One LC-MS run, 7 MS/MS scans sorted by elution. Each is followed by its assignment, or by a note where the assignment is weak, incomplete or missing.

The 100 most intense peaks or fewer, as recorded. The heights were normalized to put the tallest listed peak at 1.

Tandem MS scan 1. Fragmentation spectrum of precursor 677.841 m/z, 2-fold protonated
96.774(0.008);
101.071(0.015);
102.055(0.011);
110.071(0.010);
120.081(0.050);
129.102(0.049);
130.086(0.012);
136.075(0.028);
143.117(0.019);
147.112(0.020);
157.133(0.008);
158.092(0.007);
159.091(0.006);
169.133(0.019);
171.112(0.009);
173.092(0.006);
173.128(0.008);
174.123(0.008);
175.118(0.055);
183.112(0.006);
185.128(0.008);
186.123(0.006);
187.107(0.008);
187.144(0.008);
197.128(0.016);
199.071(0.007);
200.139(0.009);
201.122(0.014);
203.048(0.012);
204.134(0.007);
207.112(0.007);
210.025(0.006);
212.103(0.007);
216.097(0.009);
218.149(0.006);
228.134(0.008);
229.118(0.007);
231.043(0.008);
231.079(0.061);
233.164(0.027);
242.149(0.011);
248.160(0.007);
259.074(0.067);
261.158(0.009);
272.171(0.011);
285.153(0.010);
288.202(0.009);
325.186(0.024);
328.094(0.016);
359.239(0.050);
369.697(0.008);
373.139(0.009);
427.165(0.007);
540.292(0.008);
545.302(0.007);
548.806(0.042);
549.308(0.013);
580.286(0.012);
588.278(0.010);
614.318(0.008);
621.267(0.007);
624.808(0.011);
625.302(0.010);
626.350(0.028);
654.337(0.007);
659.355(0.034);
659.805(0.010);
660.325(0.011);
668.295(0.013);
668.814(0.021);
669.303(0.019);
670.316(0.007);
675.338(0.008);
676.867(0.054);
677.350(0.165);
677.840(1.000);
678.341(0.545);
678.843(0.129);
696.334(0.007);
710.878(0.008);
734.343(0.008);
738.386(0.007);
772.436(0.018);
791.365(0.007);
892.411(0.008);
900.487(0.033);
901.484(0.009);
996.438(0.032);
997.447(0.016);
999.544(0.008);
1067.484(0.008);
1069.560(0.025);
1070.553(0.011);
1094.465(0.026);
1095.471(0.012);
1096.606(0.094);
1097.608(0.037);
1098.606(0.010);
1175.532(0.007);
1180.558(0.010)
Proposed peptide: M[+15.9949]E[-18.0106]PVQINADAIR
Estimated probability: 90%
Could also be: none
Peak annotations:
175.118	y1
288.202	y2
359.239	y3
545.302	y5
900.487	y8
1096.606	y10
548.806	y10++
259.074	b2
696.334	b6
996.438	b9
1067.484	b10
1180.558	b11
158.092	y1-NH3
540.292	y10-NH3++
231.079	a2
677.840	precursor++
325.186	internal PVQ
101.071	imm(Q)
549.308	y10++ iso1
678.341	precursor++ iso1
678.843	precursor++ iso2
901.484	y8 iso1
997.447	b9 iso1
1097.608	y10 iso1
1098.606	y10 iso2

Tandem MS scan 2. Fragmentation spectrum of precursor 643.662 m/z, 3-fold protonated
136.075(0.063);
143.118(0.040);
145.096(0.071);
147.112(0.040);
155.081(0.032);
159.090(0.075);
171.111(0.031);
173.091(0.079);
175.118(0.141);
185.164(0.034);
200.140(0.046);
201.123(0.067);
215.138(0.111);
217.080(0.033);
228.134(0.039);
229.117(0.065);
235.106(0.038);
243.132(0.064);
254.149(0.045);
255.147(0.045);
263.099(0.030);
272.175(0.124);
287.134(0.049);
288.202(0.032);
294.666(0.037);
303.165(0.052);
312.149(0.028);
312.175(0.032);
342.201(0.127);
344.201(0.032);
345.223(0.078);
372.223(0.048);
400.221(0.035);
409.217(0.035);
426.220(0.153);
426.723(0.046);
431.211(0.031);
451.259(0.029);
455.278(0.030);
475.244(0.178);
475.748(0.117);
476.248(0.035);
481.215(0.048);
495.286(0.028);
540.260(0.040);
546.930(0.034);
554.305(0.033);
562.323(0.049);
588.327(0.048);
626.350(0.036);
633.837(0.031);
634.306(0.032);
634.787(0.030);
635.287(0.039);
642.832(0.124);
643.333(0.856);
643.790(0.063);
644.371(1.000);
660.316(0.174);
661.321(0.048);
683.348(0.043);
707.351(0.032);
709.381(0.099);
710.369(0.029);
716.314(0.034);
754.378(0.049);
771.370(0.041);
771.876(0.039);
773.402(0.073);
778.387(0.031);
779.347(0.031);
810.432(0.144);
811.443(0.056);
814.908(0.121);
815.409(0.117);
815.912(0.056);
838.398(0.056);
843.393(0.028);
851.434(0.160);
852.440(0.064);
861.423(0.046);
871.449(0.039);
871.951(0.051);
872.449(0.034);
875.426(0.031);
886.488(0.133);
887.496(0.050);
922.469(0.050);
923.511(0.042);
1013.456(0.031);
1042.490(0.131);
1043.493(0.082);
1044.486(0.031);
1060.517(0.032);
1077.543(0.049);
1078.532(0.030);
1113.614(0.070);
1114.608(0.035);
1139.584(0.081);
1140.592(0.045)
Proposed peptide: WLSTNHGPIAPAELEHR picked at isotope +1
Estimated probability: 99%
Could also be: none
Peak annotations:
175.118	y1
312.175	y2
554.305	y4
683.348	y5
754.378	y6
851.434	y7
426.220	y7++
922.469	y8
814.908	y15++
871.449	y16++
1077.543	b10
779.347	b7-NH3
1060.517	b10-NH3
272.175	a2
159.090	imm(W)
426.723	y7++ iso1
815.409	y15++ iso1
815.912	y15++ iso2
852.440	y7 iso1
871.951	y16++ iso1
872.449	y16++ iso2

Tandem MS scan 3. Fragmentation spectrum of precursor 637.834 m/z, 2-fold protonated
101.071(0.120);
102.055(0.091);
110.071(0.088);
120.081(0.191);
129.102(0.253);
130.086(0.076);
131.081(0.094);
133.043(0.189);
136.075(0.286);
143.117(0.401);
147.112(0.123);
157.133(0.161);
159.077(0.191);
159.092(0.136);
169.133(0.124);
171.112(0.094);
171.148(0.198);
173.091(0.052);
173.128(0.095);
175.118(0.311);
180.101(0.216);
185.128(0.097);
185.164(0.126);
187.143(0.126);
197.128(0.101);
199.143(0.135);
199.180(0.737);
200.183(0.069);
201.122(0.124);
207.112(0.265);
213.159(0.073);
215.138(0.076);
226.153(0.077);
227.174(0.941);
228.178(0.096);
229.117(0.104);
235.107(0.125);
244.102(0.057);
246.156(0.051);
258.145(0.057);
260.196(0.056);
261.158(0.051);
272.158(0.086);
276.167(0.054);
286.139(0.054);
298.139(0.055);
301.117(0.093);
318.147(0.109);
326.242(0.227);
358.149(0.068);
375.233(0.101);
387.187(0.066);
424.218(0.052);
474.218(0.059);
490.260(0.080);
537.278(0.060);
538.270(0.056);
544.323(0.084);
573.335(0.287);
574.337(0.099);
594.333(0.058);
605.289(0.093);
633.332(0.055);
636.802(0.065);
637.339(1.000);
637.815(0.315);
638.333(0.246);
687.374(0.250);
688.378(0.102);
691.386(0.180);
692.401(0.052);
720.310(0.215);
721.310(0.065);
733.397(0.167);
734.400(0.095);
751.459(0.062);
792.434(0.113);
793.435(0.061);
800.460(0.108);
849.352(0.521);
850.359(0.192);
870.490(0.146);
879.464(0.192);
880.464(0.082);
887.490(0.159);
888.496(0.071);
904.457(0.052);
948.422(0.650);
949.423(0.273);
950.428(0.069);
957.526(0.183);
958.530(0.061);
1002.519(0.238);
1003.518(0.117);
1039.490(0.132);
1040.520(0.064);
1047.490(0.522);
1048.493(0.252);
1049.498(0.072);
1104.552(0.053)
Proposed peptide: LLVVEDDDSIR picked at isotope +1
Estimated probability: 99%
Could also be: none
Peak annotations:
175.118	y1
375.233	y3
490.260	y4
605.289	y5
720.310	y6
849.352	y7
948.422	y8
1047.490	y9
227.174	b2
326.242	b3
199.180	a2
102.055	imm(E)
200.183	a2 iso1
228.178	b2 iso1
721.310	y6 iso1
850.359	y7 iso1
949.423	y8 iso1
950.428	y8 iso2
1048.493	y9 iso1
1049.498	y9 iso2

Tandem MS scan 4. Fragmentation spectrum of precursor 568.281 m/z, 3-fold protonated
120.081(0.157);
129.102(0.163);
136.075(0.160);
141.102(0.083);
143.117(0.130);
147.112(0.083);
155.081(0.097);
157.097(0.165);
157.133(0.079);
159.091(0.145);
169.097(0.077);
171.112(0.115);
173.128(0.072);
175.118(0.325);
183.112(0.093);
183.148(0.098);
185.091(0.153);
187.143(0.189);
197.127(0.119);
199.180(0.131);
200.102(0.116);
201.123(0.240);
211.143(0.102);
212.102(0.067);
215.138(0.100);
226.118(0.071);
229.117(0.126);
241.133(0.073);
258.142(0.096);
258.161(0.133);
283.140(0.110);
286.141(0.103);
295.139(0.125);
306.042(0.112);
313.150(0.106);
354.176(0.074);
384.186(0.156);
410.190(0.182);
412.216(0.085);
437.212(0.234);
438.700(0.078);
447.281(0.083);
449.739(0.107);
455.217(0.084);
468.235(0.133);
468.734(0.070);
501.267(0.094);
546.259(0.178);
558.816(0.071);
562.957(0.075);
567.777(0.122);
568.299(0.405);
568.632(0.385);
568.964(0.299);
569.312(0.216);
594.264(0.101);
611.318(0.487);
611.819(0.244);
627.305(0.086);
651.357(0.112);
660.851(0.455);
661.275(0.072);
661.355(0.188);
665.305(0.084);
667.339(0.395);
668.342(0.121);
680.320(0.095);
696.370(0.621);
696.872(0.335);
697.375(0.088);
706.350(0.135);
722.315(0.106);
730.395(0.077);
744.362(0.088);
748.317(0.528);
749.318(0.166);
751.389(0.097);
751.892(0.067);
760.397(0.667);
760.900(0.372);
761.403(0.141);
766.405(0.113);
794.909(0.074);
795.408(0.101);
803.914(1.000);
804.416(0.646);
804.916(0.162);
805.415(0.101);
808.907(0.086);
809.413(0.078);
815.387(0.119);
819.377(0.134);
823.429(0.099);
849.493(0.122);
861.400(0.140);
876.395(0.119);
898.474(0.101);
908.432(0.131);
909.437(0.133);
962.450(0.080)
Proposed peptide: QAIADAGLTISDANADR picked at isotope +1
Estimated probability: 85%
Could also be: none
Peak annotations:
175.118	y1
546.259	y5
748.317	y7
861.400	y8
962.450	y9
200.102	b2
627.305	b7
823.429	b9-H2O
749.318	y7 iso1
Likely co-fragmented peptide: AGAAGVMVGIGPGAAC[+57.0215]TSR, 3+, precursor 568.28. Ions: y5 594.264, y7 722.315, y8 819.377, y9 876.395

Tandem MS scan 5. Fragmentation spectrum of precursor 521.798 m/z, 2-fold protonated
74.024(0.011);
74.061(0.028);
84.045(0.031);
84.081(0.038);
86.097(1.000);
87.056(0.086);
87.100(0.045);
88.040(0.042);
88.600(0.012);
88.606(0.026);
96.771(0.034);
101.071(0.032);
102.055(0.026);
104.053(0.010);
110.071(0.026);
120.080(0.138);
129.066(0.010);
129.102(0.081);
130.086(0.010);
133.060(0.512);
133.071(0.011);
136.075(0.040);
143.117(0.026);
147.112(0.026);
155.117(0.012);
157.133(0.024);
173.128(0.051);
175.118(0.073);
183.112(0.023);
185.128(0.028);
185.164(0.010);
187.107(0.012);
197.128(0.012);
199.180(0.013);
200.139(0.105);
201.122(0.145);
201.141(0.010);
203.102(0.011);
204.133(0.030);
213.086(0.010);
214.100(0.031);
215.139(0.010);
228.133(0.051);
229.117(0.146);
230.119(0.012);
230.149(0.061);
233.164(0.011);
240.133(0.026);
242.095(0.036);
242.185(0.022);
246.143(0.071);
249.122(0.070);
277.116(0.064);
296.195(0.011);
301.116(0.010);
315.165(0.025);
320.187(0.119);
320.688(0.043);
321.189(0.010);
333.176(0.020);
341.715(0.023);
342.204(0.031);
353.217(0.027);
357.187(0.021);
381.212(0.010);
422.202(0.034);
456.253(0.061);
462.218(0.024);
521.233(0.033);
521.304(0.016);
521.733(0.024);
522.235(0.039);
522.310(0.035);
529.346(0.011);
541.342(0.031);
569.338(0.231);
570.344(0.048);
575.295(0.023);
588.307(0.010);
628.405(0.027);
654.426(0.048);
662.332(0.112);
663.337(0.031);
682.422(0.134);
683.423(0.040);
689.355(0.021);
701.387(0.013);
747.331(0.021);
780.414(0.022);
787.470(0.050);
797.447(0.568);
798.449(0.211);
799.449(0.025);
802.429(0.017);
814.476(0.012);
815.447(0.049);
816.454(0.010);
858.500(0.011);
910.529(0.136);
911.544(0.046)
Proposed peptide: N[+0.9840]ILLNEGLR
Estimated probability: 95%
Could also be: none
Peak annotations:
175.118	y1
588.307	y5
701.387	y6
814.476	y7
229.117	b2
342.204	b3
456.253	y4-H2O
797.447	y7-NH3
910.529	y8-NH3
88.040	a1
201.122	a2
200.139	internal LN-CO
228.133	internal LN
84.045	imm(E-H2O)
86.097	imm(L/I)
87.056	imm(N)
102.055	imm(E)
87.100	imm(L/I) iso1
201.141	internal LN-CO iso1
230.119	b2 iso1
798.449	y7-NH3 iso1
799.449	y7-NH3 iso2

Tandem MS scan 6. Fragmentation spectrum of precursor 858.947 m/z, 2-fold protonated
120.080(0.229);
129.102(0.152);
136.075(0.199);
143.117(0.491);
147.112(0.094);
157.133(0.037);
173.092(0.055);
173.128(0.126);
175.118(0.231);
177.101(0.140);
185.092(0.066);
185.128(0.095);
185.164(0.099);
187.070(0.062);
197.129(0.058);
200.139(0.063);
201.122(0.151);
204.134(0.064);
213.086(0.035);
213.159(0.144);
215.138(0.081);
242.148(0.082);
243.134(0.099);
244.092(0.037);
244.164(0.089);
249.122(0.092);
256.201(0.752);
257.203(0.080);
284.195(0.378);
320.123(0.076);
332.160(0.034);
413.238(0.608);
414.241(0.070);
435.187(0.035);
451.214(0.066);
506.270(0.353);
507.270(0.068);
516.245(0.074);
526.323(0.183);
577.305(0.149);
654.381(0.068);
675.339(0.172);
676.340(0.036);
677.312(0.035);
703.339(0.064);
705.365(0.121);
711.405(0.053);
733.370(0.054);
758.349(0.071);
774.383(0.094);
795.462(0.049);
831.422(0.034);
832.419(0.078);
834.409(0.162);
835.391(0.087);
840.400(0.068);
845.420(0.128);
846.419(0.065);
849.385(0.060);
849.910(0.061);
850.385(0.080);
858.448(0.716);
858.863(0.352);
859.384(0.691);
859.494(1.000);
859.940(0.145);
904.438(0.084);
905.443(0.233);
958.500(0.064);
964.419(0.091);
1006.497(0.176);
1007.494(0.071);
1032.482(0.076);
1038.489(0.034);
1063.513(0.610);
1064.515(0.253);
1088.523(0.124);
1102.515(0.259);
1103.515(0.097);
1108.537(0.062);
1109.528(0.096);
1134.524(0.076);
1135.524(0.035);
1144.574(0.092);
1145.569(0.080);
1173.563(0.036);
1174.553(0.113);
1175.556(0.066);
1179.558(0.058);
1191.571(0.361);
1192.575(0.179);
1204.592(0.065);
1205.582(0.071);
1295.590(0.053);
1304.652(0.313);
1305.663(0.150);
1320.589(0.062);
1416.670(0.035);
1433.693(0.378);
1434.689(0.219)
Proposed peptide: [+57.0215]-LLELQGTAEQAPFSR
Estimated probability: 60%
Could also be: none
Peak annotations:
175.118	y1
506.270	y4
577.305	y5
705.365	y6
834.409	y7
905.443	y8
1006.497	y9
1063.513	y10
1191.571	y11
1304.652	y12
1433.693	y13
284.195	b2
413.238	b3
526.323	b4
654.381	b5
711.405	b6
1173.563	y11-H2O
1174.553	y11-NH3
1416.670	y13-NH3
143.117	a1
256.201	a2
173.092	internal TA
215.138	internal LE-CO
242.148	internal LQ
243.134	internal LE
332.160	internal PFS
120.080	imm(F)
257.203	a2 iso1
414.241	b3 iso1
507.270	y4 iso1
1007.494	y9 iso1
1064.515	y10 iso1
1175.556	y11-NH3 iso1
1192.575	y11 iso1
1305.663	y12 iso1
1434.689	y13 iso1

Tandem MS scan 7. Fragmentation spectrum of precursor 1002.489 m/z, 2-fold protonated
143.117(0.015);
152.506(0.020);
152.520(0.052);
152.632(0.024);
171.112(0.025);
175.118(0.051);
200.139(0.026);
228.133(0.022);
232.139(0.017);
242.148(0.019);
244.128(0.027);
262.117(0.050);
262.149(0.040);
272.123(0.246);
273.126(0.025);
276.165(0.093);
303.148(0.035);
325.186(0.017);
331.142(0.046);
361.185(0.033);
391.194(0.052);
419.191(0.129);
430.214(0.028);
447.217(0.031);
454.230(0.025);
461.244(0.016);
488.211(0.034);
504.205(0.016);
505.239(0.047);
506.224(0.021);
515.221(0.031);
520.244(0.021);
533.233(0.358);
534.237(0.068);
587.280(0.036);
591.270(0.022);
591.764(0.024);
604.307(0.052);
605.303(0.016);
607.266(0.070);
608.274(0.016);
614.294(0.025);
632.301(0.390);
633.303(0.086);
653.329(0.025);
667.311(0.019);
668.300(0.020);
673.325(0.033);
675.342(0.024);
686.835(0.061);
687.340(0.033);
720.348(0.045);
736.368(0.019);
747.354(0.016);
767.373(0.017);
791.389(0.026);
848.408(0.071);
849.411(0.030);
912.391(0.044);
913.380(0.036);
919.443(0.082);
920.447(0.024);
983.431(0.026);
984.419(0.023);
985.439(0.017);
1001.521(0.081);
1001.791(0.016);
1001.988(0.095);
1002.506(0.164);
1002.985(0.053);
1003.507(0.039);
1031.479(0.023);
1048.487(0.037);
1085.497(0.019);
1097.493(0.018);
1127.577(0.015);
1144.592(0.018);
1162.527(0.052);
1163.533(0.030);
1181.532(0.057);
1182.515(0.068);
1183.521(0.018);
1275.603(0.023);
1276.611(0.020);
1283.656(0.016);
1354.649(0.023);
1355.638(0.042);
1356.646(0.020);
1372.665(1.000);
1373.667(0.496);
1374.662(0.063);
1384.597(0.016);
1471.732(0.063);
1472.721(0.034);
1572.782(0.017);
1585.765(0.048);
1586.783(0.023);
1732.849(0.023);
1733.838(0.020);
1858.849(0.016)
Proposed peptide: [+57.0215]-VDFNVPLNEAGAITDDTR
Estimated probability: 70%
Could also be: VD[+57.0215]FNVPLNEAGAITDDTR (confidence 5%)
These differ only in where the modification sits.
Peak annotations, assuming the first:
175.118	y1
276.165	y2
391.194	y3
607.266	y5
720.348	y6
791.389	y7
848.408	y8
919.443	y9
1048.487	y10
1162.527	y11
1275.603	y12
1372.665	y13
686.835	y13++
1471.732	y14
736.368	y14++
1585.765	y15
1732.849	y16
272.123	b2
419.191	b3
533.233	b4
632.301	b5
488.211	y4-H2O
1354.649	y13-H2O
1355.638	y13-NH3
515.221	b4-H2O
614.294	b5-H2O
244.128	a2
505.239	a4
604.307	a5
200.139	internal LN-CO
228.133	internal LN
242.148	internal GAI
262.117	internal FN
325.186	internal PLN
361.185	internal FNV
454.230	internal PLNE
273.126	b2 iso1
534.237	b4 iso1
608.274	y5 iso1
633.303	b5 iso1
687.340	y13++ iso1
849.411	y8 iso1
920.447	y9 iso1
1163.533	y11 iso1
1276.611	y12 iso1
1356.646	y13-NH3 iso1
1373.667	y13 iso1
1374.662	y13 iso2
1733.838	y16 iso1

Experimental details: Sample conditions: organism: Synechococcus; treatment: cyanophage infection. Enzymatic digestion was performed using trypsin. The spectra come from Q Exactive, and fragmentation was by HCD.